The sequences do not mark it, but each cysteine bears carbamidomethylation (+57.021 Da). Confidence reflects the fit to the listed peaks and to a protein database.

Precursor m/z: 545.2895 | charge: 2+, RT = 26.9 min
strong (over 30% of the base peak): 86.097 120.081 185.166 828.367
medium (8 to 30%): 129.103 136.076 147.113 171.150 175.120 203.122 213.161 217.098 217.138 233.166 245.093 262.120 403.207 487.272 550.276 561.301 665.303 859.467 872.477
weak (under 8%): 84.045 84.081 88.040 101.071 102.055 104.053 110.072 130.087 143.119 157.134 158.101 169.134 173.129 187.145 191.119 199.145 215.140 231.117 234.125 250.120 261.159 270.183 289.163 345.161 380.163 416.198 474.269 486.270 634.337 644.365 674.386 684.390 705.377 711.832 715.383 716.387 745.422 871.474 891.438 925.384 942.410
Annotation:
imm. L/I 86.097
a2 203.122
y8 859.467
y5 561.301
y1 175.120
imm. M 104.053
y6 674.386
imm. E-H2O 84.045
b2 231.117
y4 474.269
y7 745.422
imm. E 102.055
b3 345.161
b4 416.198
Sequence: MVNAISGIER
Confidence in the match: very high, 99%
Precursor error: -0.4 ppm | Cleavages seen: 6 of 9 | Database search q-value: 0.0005 | Residues the ladder does not order: M1-V2, G7-E9
Probable second peptide in the scan: FNYDFNNR, charge 2, m/z 545.24; its peaks: b2 262.120, y2 289.163, y3 403.207, y4 550.276, y5 665.303, y6 828.367, y7 942.410

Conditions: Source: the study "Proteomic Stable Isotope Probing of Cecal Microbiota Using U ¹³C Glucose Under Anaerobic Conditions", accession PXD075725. The sample: organism: mouse cecal microbiota; treatment: 100% U-13C glucose labelling; medium: deoxygenated M9 medium with 0.3 g/L sodium thioglycolate; setting: anaerobic incubation. The peptides come from proteins digested with trypsin. Data were collected with HCD fragmentation on Orbitrap Fusion Lumos.